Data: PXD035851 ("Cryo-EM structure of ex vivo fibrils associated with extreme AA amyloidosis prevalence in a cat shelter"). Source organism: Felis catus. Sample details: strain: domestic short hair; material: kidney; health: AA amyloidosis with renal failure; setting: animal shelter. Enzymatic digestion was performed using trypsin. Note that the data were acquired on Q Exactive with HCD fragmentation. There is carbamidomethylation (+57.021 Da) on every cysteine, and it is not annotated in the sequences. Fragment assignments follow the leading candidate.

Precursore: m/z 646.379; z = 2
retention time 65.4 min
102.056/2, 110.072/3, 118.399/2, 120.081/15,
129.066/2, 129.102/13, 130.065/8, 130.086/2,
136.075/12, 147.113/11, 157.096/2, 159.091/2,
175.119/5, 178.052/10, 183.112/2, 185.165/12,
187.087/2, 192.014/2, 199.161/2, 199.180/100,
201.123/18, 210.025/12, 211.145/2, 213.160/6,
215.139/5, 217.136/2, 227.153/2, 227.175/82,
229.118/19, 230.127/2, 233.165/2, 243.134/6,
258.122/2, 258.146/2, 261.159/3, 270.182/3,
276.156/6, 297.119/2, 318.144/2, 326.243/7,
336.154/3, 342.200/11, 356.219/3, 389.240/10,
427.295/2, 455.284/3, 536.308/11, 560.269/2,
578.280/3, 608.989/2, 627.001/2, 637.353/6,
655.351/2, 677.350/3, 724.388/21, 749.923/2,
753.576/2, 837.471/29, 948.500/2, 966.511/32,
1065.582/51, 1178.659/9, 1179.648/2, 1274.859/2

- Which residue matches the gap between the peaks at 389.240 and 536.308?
  Gap 147.068: phenylalanine (F), residue mass 147.068.

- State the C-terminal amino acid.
  That is lysine (K).

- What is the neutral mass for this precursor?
  1290.743 Da. Working: subtract the proton mass 1.00728 from the m/z, then multiply by 2.

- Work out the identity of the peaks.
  [(147.113, "y_1"), (276.156, "y_2"), (389.240, "y_3"), (536.308, "y_4"), (637.353, "y_5"), (724.388, "y_6"), (837.471, "y_7"), (966.511, "y_8"), (1065.582, "y_9"), (1178.659, "y_10"), (227.175, "b_2"), (326.243, "b_3"), (455.284, "b_4"), (129.102, "y_1-H2O"), (130.086, "y_1-NH3"), (258.146, "y_2-H2O"), (948.500, "y_8-H2O"), (199.180, "a_2"), (183.112, "LS-H2O internal"), (185.165, "LV-CO internal"), (201.123, "LS internal"), (213.160, "LV internal"), (215.139, "EL-CO internal"), (229.118, "VE internal"), (233.165, "FL-CO internal"), (243.134, "EL internal"), (261.159, "FL internal"), (318.144, "STF-H2O internal"), (336.154, "STF internal"), (342.200, "LVE internal"), (102.056, "imm E"), (120.081, "imm F")]

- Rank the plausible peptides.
  ILVELSTFLEK
P(correct): 0.99
Alternatives: none